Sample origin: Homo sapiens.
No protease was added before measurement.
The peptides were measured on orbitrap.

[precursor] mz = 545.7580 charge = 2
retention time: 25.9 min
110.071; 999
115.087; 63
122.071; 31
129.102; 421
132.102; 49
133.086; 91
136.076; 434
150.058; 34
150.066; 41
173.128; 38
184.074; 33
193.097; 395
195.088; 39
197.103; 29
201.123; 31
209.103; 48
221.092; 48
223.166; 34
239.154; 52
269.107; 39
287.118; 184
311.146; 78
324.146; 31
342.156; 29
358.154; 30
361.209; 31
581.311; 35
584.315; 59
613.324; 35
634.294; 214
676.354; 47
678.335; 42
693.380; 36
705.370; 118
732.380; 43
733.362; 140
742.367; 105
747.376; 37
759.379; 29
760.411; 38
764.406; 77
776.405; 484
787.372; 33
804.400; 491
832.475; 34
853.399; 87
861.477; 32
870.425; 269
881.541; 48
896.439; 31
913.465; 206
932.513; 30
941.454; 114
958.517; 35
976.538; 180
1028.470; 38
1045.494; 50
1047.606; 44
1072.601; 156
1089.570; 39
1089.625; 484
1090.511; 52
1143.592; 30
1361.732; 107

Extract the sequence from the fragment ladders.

The precursor has m/z 545.7580 and charge 2+, which gives a neutral mass of 1089.501 Da.

y series from the C-terminal end, starting value H2O + H+ (19.018):
y1 150.058: +131.040 = M
y2 287.118: +137.060 = H
y3 358.154: +71.036 = A
y5 613.324: +255.170 = a gap consistent with R + V
y6 742.367: +129.043 = E
y7 870.425: +128.058 = Q
Subtracting the last y ion from MH+: 220.08 = a gap consistent with G + Y

Start at 1.007 (a proton) and follow the b series from the N-terminus:
b2 221.092: +220.085 = a gap consistent with G + Y
b? 634.294: +413.202 = unidentified residues
b? 733.362: +99.068 = V
b? 804.400: +71.038 = A
b? 941.454: +137.054 = H
Step from the last b ion to MH+ less water: 131.04 = M

Joining the ladders at b 634.294 and y 613.324: 156.10 = R

What the steps support is (220.085 Da)QERVAHM; they leave the rest open.

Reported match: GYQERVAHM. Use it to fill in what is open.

220.085 Da is GY, whose residues add up to 220.085.
Total: 1089.503 Da calculated, 1089.501 Da from the precursor.

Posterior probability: 99%
Assignments:
* 150.06 = y1+
* 287.12 = y2+
* 358.15 = y3+
* 613.32 = y5+
* 742.37 = y6+
* 870.43 = y7+
* 221.09 = b2+
* 634.29 = b5+
* 733.36 = b6+
* 804.40 = b7+
* 941.45 = b8+
* 269.11 = y2-H2O+
* 853.40 = y7-NH3+
* 787.37 = b7-NH3+
* 193.10 = a2+
* 705.37 = a6+
* 776.41 = a7+
* 913.47 = a8+
* 1090.51 = precursor+
* 209.10 = int AH
* 110.07 = imm H
* 136.08 = imm Y